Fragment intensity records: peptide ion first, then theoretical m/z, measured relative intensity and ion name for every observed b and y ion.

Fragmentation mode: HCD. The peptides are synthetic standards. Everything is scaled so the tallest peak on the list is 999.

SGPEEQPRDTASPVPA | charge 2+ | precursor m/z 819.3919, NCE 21
• 187.108:999 [y2]
• 242.114:3 [b3]
• 286.176:6 [y3]
• 371.156:15 [b4]
• 383.229:98 [y4]
• 470.261:40 [y5]
• 500.199:27 [b5]
• 541.298:4 [y6]
• 549.247:1 [b10++]
• 584.765:4 [b11++]
• 628.257:94 [b6]
• 628.281:94 [b12++]
• 642.346:4 [y7]
• 676.807:86 [b13++]
• 725.310:3 [b7]
• 726.342:699 [b14++]
• 747.365:50 [y14++]
• 757.373:2 [y8]
• 774.868:46 [b15++]
• 775.876:4 [y15++]
• 881.411:3 [b8]
• 913.474:2 [y9]
• 996.438:6 [b9]
• 1010.527:69 [y10]
• 1097.486:7 [b10]
• 1138.585:19 [y11]
• 1168.523:41 [b11]
• 1255.555:96 [b12]
• 1267.628:10 [y12]
• 1396.670:1 [y13]
• 1451.676:497 [b14]

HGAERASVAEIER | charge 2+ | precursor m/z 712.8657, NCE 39
• 175.119:999 [y1]
• 195.088:529 [b2]
• 266.125:143 [b3]
• 304.162:87 [y2]
• 355.172:52 [b7++]
• 395.167:128 [b4]
• 404.707:85 [b8++]
• 417.246:326 [y3]
• 440.225:208 [b9++]
• 504.746:499 [b10++]
• 515.786:184 [y9++]
• 546.288:46 [y4]
• 551.268:97 [b5]
• 561.289:72 [b11++]
• 580.307:32 [y10++]
• 615.826:47 [y11++]
• 617.325:99 [y5]
• 622.306:15 [b6]
• 625.810:53 [b12++]
• 644.336:96 [y12++]
• 709.338:31 [b7]
• 716.394:68 [y6]
• 803.426:158 [y7]
• 808.406:41 [b8]
• 874.463:267 [y8]
• 879.443:80 [b9]
• 1008.486:382 [b10]
• 1121.570:43 [b11]
• 1250.612:127 [b12]

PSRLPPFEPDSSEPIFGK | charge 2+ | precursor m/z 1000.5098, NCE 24
• 204.134:196 [y2]
• 341.193:182 [b3]
• 351.203:645 [y3]
• 454.277:361 [b4]
• 561.340:999 [y5]
• 768.870:182 [b14++]
• 825.412:280 [b15++]
• 864.446:457 [y8]
• 898.946:673 [b16++]
• 924.494:641 [b8]
• 927.457:284 [b17++]
• 979.473:126 [y9]
• 1076.526:469 [y10]
• 1136.573:472 [b10]
• 1439.680:832 [b13]
• 1546.742:197 [y14]
• 1649.817:375 [b15]